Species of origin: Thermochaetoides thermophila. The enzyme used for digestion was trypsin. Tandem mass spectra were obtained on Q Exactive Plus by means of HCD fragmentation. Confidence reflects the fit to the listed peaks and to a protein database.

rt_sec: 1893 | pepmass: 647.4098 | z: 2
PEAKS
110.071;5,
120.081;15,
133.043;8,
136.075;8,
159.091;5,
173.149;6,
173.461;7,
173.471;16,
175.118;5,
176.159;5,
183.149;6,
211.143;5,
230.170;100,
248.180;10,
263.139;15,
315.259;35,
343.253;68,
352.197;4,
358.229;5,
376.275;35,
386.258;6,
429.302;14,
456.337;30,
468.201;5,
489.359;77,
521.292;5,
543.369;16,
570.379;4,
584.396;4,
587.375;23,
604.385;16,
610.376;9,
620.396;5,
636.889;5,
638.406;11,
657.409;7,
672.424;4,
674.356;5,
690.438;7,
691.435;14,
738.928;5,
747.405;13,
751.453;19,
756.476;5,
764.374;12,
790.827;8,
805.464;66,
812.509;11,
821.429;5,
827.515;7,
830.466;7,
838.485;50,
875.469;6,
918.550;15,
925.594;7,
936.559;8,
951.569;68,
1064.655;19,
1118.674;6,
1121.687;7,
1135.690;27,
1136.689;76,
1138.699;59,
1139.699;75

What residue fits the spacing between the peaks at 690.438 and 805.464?
The match is aspartate (D): gap 115.026, residue mass 115.027.

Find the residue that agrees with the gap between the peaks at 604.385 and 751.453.
For a gap of 147.068, the match is phenylalanine (F), with residue mass 147.068.

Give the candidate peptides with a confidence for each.
(tmt)-ILSFDLK(tmt)
Confidence: 0.99
Close rivals: none in contention

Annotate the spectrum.
120.081 (immonium F), 230.170 (intact tag), 315.259 (a1+), 343.253 (b1+), 376.275 (y1+), 456.337 (b2+), 489.359 (y2+), 543.369 (b3+), 604.385 (y3+), 638.406 (p-H2O++), 672.424 (b4-H2O+), 690.438 (b4+), 751.453 (y4+), 805.464 (b5+), 838.485 (y5+), 918.550 (b6+), 951.569 (y6+)

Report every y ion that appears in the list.
y1, y2, y3, y4, y5 and y6.

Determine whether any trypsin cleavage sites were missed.
No missed cleavages.

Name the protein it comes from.
K Homology domain-containing protein (CTHT_0008720, G0S047, Chaetomium thermophilum), residues 684 to 690.